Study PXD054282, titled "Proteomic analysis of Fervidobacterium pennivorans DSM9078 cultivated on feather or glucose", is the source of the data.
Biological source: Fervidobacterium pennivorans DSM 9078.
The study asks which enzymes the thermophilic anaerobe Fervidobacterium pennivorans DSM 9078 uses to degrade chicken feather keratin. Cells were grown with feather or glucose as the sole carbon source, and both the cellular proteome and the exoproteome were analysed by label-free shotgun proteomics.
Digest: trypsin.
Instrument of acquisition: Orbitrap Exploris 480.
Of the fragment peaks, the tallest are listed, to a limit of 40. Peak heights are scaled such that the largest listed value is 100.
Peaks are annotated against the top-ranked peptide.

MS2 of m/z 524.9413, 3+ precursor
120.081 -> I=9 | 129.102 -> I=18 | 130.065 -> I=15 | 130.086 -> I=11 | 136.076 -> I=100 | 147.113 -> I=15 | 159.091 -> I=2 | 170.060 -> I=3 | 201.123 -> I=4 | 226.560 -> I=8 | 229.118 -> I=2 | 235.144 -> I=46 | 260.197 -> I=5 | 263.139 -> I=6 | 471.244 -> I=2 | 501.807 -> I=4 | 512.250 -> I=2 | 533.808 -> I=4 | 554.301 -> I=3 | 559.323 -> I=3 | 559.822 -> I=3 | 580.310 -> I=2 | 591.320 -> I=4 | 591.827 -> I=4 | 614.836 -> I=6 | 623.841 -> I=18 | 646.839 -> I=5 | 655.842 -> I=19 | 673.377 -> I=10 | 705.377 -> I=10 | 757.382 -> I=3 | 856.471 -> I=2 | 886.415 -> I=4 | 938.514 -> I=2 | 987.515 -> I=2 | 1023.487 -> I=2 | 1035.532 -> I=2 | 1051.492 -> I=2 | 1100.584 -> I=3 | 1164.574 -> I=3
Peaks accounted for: immonium F at 120.08, y1-18 at 129.10, y1-17 at 130.09, immonium Y at 136.08, y1 at 147.11, internal VE-28 at 201.12, internal VE at 229.12, a2 at 235.14, y2 at 260.20, b2 at 263.14, y8-64^2 at 501.81, y8^2 at 533.81, y4 at 554.30, y9-64^2 at 559.32, y9-64^2+i at 559.82, y9^2 at 591.32, y9^2+i at 591.83, y10-64^2 at 623.84, y10-18^2 at 646.84, y10^2 at 655.84, y11-64^2 at 673.38, y11^2 at 705.38, y7 at 938.51
Matches:
* YVEDKIRDM(ox)FLK (near certain)
Mods: oxidation on M9 | Elemental formula: C71H113N17O21S | Precursor mass error: +0.2 ppm | Matched intensity: 83% | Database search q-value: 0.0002 | Taxon: Fervidobacterium pennivorans | Residues whose order the peaks leave open: I6-D8, M9-F10